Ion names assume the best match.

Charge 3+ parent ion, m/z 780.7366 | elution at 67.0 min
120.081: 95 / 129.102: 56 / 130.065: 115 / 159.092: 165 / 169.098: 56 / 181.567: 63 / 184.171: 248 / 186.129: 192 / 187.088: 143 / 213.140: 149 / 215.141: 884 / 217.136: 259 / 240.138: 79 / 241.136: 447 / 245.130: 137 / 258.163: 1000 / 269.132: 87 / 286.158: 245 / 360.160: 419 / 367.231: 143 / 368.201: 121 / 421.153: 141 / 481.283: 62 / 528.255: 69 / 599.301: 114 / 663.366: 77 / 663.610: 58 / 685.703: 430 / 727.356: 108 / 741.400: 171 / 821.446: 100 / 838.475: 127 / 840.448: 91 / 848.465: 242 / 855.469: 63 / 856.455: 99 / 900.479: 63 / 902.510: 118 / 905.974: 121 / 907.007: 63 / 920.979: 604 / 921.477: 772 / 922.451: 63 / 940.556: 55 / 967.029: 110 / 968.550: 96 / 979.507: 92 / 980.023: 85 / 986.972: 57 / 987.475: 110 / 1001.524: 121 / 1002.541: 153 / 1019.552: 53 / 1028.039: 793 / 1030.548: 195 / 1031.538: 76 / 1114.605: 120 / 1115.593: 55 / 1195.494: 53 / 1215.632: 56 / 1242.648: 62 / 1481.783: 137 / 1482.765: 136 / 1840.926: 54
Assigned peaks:
- 258.163: a2+
- 215.141: y2+
- 1028.039: y18++
- 360.160: int. PFD
- 286.158: b2+
- 848.465: y15++
- 159.092: Imm-W
- 1482.765: b13+
- 905.974: y16++
- 1114.605: y9+
- 120.081: Imm-F
- 979.507: y17++
- 840.448: y7-H2O+
- 240.138: int. PAA
- 481.283: int. PAAQI
- 1215.632: y10+
Proposed sequence: WVPFDPAAQITKQKWEAEPV
P(correct): 90%
Modified residues: none
Elemental formula: C111H162N26O30
Calculated monoisotopic mass: 2339.1950 Da
Precursor error: -3.0 ppm
Cleavages seen: 8 of 19
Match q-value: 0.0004
Protein match: Zinc-alpha-2-glycoprotein (AZGP1, P25311)
Protein positions: 154-173
Residues whose order the peaks leave open: W1-V2, P6-I10, K12-Q13, K14-E18, P19-V20

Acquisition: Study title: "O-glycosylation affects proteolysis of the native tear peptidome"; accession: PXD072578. The biological source of the sample is Homo sapiens. The sample: material: tear fluid; extract: endogenous peptides (10 kDa filtrate). Enzyme field: none; sample not digested. Fragmentation was carried out by HCD, with Orbitrap Eclipse as the instrument.